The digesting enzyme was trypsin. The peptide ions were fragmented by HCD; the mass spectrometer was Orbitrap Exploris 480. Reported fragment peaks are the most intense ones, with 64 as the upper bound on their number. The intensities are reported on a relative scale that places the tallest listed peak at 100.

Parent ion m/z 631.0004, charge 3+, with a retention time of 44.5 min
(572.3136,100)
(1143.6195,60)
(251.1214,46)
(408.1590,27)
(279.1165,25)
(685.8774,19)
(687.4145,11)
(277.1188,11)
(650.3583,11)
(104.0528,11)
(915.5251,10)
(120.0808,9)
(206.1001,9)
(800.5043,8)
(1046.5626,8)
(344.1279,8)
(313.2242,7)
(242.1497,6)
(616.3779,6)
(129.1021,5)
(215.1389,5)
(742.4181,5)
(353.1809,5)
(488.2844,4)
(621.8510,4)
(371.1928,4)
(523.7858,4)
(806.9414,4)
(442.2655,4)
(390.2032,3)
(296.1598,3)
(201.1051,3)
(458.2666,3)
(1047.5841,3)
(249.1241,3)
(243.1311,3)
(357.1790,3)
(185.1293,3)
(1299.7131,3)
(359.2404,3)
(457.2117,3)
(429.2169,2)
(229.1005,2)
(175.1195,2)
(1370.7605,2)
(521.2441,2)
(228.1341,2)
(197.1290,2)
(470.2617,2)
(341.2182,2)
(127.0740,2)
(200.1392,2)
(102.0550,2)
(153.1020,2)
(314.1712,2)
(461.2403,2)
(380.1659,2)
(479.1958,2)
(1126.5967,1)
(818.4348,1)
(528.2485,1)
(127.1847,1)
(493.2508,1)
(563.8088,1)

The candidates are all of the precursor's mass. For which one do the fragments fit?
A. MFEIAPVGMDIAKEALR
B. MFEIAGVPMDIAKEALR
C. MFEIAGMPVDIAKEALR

Option: B; peptide: MFEIAGVPMDIAKEALR. Matches (b and y ions) = 19 for A, 21 for B and 18 for C.

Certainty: 0.99
Fragment annotation:
175.1195: y1
359.2404: y3
488.2844: y4
616.3779: y5
687.4145: y6
800.5043: y7
915.5251: y8
458.2666: y8++
1046.5626: y9
523.7858: y9++
1143.6195: y10
572.3136: y10++
621.8510: y11++
1299.7131: y12
650.3583: y12++
685.8774: y13++
742.4181: y14++
806.9414: y15++
279.1165: b2
408.1590: b3
521.2441: b4
1126.5967: y10-NH3
251.1214: a2
380.1659: a3
493.2508: a4
185.1293: internal IA
197.1290: internal VP
200.1392: internal AK
201.1051: internal PM-CO
228.1341: internal AGV
229.1005: internal PM
242.1497: internal IAG
249.1241: internal FE-CO
277.1188: internal FE
296.1598: internal EIA-H2O
313.2242: internal IAK
314.1712: internal EIA
341.2182: internal IAGV
344.1279: internal PMD
371.1928: internal EIAG
390.2032: internal FEI
442.2655: internal IAKE
457.2117: internal PMDI
461.2403: internal FEIA
528.2485: internal PMDIA
102.0550: E immonium
104.0528: M immonium
120.0808: F immonium